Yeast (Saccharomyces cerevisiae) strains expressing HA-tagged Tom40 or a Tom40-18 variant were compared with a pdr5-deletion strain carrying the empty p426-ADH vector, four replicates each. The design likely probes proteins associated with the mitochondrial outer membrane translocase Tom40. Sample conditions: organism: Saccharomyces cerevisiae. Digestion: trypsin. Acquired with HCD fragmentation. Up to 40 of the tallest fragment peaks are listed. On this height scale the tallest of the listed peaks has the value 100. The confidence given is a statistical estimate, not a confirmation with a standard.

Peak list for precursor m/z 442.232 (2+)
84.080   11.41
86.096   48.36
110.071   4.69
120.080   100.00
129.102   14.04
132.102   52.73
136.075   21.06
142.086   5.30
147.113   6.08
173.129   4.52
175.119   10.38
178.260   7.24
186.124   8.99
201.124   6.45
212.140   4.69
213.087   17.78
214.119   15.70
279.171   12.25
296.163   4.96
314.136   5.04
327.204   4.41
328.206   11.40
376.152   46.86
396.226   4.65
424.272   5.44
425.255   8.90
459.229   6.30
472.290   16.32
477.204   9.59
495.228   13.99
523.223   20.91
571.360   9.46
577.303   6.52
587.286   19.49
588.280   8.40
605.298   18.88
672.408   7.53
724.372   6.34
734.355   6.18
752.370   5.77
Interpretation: KTPDYFL (0.75)
Neutral mass: 882.449 Da
Fragment matches: 120.080 -> Imm-F | 132.102 -> y1 | 86.096 -> Imm-L/I | 376.152 -> int(PDY) | 136.075 -> Imm-Y | 523.223 -> int(PDYF) | 587.286 -> b5-H2O | 605.298 -> b5 | 213.087 -> int(PD) | 279.171 -> y2 | 84.080 -> Imm-K-NH3 | 577.303 -> a5 | 724.372 -> a6 | 734.355 -> b6-H2O | 752.370 -> b6 | 314.136 -> int(TPD) | 212.140 -> b2-H2O | 327.204 -> b3